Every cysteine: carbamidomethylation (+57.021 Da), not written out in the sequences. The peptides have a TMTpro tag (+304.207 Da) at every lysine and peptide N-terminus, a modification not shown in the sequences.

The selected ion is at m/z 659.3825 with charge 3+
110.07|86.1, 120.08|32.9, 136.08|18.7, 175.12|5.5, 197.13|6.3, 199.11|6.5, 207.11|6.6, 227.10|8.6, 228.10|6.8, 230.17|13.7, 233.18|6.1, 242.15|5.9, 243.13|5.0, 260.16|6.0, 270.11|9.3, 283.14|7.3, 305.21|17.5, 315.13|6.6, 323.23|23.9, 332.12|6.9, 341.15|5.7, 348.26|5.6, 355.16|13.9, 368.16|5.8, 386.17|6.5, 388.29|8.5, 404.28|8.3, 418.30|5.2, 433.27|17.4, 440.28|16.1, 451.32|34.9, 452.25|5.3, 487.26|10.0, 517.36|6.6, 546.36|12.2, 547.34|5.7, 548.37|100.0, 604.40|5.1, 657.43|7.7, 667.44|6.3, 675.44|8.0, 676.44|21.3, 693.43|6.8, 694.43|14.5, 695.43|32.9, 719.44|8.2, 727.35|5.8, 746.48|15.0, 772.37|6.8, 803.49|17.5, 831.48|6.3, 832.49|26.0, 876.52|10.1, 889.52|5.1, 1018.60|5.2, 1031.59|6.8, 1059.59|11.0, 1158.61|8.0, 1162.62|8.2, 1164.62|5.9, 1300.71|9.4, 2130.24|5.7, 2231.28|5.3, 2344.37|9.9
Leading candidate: VLSAAEAAAPDGAPK
Chance of being right: 99%
Mods: only the fixed ones
Molecular formula: C75[13C]14H148N18[15N]4O27
Calculated mass: 1975.1235 Da
Mass error: +1.1 ppm
Matched intensity: 33%
Protein match: N-alpha-acetyltransferase 30 (Naa30, D3ZWS6)
Neutral mass: 1975.126 Da
Order not shown by the fragments: E6-D11, G12-A13
Peak assignments: y1 451.32; y2 548.37; y4 676.44; y13³⁺ 487.26; b1 404.28; b2 517.36; b3 604.40; b4 675.44; b5 746.48; b11 1300.71; b4-H2O 657.43; internal PDG 270.11; internal APDG 341.15; internal AAPD 355.16; cleaved tag 305.21

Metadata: Organism: Rattus norvegicus. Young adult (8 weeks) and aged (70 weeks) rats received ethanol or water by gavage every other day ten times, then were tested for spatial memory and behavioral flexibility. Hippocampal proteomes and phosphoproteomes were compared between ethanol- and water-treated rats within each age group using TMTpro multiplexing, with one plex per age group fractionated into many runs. Recorded for this sample: material: hippocampus; time: young adult (8 weeks old at start); tmt mix: ethanol gavage and water gavage rats; fraction: 2. Proteins were cut into peptides with trypsin. Mass spectrometer used: Q Exactive HF.